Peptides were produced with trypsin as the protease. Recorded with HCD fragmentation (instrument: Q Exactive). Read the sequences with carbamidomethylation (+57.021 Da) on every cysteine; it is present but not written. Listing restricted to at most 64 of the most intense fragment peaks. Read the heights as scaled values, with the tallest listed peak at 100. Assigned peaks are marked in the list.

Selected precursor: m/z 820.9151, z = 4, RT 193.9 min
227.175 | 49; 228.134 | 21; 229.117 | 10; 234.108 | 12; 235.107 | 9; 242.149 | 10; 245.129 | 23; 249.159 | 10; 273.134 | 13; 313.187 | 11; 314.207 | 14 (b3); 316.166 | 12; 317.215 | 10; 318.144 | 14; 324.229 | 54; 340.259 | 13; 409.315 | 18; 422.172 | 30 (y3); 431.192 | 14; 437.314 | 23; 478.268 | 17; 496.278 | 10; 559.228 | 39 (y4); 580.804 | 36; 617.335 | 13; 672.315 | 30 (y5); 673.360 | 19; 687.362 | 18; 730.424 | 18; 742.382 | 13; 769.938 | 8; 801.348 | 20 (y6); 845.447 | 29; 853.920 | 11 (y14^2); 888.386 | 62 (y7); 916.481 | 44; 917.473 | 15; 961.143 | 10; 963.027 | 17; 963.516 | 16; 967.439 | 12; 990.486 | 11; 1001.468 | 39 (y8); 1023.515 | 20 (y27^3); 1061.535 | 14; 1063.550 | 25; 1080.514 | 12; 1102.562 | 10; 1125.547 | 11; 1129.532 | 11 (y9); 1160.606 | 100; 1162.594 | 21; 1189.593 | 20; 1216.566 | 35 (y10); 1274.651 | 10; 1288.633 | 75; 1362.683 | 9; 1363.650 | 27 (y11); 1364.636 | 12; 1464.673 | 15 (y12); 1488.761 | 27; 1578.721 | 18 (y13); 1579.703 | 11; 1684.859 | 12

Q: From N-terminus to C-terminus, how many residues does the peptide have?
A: 29 residues in total.

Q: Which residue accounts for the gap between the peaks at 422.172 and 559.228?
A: The interval measures 137.056 and matches histidine (H), residue mass 137.059.

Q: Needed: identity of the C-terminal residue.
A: Lysine, i.e. K.

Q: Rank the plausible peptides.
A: {"VLTSFGEAVKNLDSIKNTFSQLSELHCDK": "confident, 99%"}